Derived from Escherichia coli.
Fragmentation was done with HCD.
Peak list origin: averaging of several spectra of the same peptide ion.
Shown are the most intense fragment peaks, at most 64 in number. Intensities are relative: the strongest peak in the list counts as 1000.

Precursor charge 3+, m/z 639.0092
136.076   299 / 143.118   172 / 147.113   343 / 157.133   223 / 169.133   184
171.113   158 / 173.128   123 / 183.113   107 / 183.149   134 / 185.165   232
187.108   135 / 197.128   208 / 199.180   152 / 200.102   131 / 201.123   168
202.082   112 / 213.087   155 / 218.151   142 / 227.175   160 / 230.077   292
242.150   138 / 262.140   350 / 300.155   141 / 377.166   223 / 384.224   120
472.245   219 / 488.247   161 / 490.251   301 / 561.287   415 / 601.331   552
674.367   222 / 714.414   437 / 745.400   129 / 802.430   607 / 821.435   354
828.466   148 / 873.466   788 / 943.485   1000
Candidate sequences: {"TRTELLNDVAGALALDDK": "99%"}
Elemental formula: C81H139N23O30; Backbone bonds with an ion: 12 of 17; Species: Escherichia coli; Order not shown by the fragments: T1-E4, N7-D8, G11-A12
Assigned peaks: 147.113 (y1); 262.140 (y2); 377.166 (y3); 490.251 (y4); 561.287 (y5); 674.367 (y6); 802.430 (y8); 873.466 (y9); 488.247 (b4); 601.331 (b5); 714.414 (b6); 943.485 (b8); 472.245 (b8++); 143.118 (int VA-CO); 171.113 (int VA); 199.180 (int LL-CO); 200.102 (int AGA); 202.082 (int ND-CO); 227.175 (int LL); 230.077 (int ND); 242.150 (int GAL); 300.155 (int ALD)